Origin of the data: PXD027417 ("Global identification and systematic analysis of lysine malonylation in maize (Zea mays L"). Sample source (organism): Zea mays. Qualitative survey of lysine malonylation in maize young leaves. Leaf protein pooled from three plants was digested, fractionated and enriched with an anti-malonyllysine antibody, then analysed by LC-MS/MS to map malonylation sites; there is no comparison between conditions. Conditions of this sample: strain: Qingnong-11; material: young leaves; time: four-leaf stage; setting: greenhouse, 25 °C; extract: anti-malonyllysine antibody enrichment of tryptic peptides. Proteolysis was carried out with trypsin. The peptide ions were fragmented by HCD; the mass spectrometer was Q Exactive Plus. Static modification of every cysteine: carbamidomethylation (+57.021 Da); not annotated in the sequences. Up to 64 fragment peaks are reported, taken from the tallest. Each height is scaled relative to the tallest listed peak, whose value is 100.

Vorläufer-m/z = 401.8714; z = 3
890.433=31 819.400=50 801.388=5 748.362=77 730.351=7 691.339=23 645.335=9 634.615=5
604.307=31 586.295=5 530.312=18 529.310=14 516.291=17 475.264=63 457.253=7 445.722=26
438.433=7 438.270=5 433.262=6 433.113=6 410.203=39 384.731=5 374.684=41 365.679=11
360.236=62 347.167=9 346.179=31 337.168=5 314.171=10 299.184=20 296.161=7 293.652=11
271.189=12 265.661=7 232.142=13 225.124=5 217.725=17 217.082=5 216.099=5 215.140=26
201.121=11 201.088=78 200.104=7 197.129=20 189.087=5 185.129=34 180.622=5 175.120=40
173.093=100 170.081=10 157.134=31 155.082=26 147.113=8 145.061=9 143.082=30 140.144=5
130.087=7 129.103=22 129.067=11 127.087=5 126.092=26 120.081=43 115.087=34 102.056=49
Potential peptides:
#1 AEIAAGSEN(deam)GKR, 99%
Formula: C48H82N16O20
Share of listed intensity explained: 70%
Bonds covered: 9 of 11
Assigned peaks: 173.093 is a(2) | 201.088 is b(2) | 748.362 is y(7) | 475.264 is y(4) | 360.236 is y(3) | 819.400 is y(8) | 102.056 is E immonium | 374.684 is y(7)^2 | 175.120 is y(1) | 410.203 is y(8)^2 | 185.129 is int. IA | 115.087 is int. AA-CO | 890.433 is y(9) | 604.307 is y(5) | 157.134 is int. IA-CO | 143.082 is int. AA | 445.722 is y(9)^2 | 691.339 is y(6) | 365.679 is y(7)-H2O^2 | 129.067 is int. AG | 293.652 is y(5)-H2O^2 | 314.171 is b(3) | 145.061 is int. GS | 200.104 is int. AAG | 730.351 is y(7)-H2O | 457.253 is y(4)-H2O | 296.161 is b(3)-H2O | 586.295 is y(5)-H2O | 189.087 is int. SE-CO | 180.622 is y(3)^2 | 337.168 is y(6)-H2O^2 | 216.099 is int. AGS | 217.082 is int. SE | 801.388 is y(8)-H2O